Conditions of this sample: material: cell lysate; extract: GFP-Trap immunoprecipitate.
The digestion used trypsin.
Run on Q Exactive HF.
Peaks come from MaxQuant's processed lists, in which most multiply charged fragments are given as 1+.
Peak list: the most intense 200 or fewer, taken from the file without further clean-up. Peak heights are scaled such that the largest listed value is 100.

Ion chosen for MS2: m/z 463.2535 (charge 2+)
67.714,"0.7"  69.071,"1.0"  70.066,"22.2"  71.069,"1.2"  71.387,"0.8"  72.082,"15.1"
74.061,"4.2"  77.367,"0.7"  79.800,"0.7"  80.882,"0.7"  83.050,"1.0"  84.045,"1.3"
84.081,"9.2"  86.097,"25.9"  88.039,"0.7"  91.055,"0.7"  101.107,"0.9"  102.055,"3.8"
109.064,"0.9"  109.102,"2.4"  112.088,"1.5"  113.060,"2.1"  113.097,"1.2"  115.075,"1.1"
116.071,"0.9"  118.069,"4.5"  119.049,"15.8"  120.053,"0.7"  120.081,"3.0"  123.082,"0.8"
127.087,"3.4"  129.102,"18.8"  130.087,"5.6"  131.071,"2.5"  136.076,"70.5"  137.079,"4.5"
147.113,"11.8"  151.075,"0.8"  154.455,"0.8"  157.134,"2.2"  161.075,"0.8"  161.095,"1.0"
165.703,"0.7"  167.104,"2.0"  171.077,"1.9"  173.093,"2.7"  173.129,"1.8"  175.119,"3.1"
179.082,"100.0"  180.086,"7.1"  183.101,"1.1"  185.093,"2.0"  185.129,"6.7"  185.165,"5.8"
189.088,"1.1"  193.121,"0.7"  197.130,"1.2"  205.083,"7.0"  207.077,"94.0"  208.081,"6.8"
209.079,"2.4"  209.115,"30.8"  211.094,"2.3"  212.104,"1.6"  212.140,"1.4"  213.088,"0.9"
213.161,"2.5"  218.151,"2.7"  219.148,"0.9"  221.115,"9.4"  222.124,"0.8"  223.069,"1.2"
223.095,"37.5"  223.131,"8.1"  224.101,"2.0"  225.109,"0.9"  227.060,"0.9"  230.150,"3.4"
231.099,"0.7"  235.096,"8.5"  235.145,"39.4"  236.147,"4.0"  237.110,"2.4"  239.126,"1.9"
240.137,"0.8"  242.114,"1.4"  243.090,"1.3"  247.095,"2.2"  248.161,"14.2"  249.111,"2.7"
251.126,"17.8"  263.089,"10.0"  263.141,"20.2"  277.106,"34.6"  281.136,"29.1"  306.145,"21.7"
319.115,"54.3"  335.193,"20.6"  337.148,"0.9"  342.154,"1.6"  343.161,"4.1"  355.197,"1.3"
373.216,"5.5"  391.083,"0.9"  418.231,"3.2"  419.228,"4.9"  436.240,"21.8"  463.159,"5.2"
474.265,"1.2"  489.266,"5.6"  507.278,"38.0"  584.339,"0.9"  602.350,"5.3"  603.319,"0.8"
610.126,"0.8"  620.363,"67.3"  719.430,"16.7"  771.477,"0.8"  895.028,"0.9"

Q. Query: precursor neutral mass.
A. 924.492 Da, the result of (m/z minus 1.00728) times 2.

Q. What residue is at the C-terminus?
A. Lysine (K).

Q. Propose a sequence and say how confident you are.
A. [Carbamyl]-YVIATSTK
Confidence: fairly confident

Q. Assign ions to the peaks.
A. 72.082 [immonium V], 74.061 [immonium T], 84.081 [immonium K-NH3], 86.097 [immonium L/I], 101.107 [immonium K], 129.102 [y1-H2O], 130.087 [y1-NH3], 136.076 [immonium Y], 137.079 [immonium Y isotope], 147.113 [y1], 157.134 [internal IA-CO], 171.077 [internal TS-H2O], 173.093 [internal AT], 179.082 [a1], 180.086 [a1 isotope], 185.129 [internal IA], 185.165 [internal VI-CO], 189.088 [internal TS], 207.077 [b1], 208.081 [b1 isotope], 213.161 [internal VI], 230.150 [y2-H2O], 248.161 [y2], 306.145 [b2], 335.193 [y3], 418.231 [y4-H2O], 419.228 [b3], 436.240 [y4], 489.266 [y5-H2O], 507.278 [y5], 602.350 [y6-H2O], 620.363 [y6], 719.430 [y7]

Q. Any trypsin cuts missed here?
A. No, none.

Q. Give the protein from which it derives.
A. Large ribosomal subunit protein eL6A (RPL6A, Q02326), residues 83 to 90 (not unique: other genes encoding it, 1).

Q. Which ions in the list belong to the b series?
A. b1, b2 and b3.

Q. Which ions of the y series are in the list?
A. y1, y2, y3, y4, y5, y6 and y7.